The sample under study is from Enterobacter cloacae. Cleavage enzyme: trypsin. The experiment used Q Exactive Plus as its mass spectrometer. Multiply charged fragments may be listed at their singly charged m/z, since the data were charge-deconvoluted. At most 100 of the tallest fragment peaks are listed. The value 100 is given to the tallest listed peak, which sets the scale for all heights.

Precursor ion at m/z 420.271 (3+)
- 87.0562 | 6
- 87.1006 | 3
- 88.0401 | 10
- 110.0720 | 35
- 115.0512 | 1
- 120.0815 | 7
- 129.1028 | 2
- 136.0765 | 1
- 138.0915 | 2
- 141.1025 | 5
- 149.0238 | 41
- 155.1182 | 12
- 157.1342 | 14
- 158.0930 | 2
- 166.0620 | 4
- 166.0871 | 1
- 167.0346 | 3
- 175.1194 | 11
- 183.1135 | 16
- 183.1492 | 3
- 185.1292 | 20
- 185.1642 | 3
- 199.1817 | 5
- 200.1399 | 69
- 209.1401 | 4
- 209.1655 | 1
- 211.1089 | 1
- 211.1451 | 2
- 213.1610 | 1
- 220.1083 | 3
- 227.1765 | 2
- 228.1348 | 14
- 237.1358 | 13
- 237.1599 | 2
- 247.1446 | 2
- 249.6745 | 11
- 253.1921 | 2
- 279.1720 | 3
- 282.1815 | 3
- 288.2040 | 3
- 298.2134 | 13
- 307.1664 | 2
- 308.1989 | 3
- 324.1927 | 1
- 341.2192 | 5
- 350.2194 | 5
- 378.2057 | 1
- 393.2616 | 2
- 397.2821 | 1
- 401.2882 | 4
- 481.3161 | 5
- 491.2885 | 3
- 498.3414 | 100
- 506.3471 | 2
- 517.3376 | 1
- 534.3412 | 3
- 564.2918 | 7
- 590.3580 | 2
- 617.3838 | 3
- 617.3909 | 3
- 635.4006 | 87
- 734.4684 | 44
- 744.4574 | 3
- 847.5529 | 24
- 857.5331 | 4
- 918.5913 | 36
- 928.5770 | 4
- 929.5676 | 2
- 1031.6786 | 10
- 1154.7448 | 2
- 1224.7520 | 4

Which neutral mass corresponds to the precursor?
Result 1257.791 Da; calc: (m/z − 1.00728) × 3.

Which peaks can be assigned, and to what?
175.1194 y1+ | 288.2040 y2+ | 401.2882 y3+ | 498.3414 y4+ | 249.6745 y4++ | 635.4006 y5+ | 734.4684 y6+ | 847.5529 y7+ | 918.5913 y8+ | 1031.6786 y9+ | 228.1348 b2+ | 341.2192 b3+ | 158.0930 y1-NH3+ | 481.3161 y4-NH3+ | 211.1089 b2-NH3+ | 324.1927 b3-NH3+ | 534.3412 b10-NH3++ | 87.0562 a1+ | 200.1399 a2+ | 157.1342 int. LA-CO | 183.1492 int. PI-CO | 185.1292 int. LA | 185.1642 int. IV-CO | 199.1817 int. LL-CO | 209.1401 int. VH-CO | 211.1451 int. PI | 213.1610 int. IV | 227.1765 int. LL | 237.1358 int. VH | 298.2134 int. LLA | 350.2194 int. IVH | 397.2821 int. LAIV | 110.0720 immonium H

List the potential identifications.
NLLAIVHPILR (prob. 0.99)

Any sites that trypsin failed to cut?
Count: 0.

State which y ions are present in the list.
y1, y2, y3, y4, y5, y6, y7, y8 and y9.

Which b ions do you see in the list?
b2 and b3.

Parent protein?
Acetate operon transcriptional repressor IclR (DN595_15010, A0AB37VHD1), residues 113 to 123 (shared; other genes: 6).